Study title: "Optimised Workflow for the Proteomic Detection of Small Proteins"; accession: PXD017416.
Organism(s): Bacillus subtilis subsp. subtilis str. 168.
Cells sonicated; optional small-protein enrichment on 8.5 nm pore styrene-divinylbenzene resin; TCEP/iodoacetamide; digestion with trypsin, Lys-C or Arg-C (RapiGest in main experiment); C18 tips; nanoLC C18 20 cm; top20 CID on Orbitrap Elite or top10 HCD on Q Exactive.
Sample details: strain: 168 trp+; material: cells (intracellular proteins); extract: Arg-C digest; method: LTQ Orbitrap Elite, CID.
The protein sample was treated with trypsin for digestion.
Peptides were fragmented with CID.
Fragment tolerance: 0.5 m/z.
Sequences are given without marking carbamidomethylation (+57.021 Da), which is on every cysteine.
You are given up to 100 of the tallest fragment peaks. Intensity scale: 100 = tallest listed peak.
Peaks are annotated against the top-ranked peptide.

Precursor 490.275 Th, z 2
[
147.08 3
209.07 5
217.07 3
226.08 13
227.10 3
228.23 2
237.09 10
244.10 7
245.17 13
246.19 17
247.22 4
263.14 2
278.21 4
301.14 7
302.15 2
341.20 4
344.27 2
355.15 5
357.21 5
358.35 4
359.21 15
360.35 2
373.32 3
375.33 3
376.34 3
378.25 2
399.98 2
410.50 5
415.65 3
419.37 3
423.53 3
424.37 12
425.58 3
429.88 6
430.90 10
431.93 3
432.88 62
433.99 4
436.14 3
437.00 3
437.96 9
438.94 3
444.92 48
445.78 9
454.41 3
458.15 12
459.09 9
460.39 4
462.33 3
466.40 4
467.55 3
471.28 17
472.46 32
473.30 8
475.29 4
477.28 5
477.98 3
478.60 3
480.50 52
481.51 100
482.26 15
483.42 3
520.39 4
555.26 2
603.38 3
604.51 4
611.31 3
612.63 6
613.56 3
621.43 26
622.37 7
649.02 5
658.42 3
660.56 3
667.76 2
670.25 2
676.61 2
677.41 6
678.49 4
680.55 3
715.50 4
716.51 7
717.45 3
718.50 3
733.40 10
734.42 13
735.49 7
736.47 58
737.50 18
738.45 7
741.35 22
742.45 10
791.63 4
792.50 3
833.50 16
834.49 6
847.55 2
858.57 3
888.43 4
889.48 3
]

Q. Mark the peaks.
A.
* 147.08 = y1
* 226.08 = b2-H2O
* 244.10 = b2
* 246.19 = y2
* 359.21 = b3 or y3
* 432.88 = y7++
* 481.51 = precursor-H2O++
* 621.43 = y5
* 622.37 = y5 isotope
* 718.50 = y6-H2O
* 734.42 = b6
* 735.49 = b6 isotope
* 736.47 = y6
* 737.50 = y6 isotope
* 833.50 = b7
* 834.49 = b7 isotope
* 847.55 = y7-NH3

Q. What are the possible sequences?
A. DKDYVIVK
Confidence: secure

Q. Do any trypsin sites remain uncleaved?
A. It contains 1, located after K2.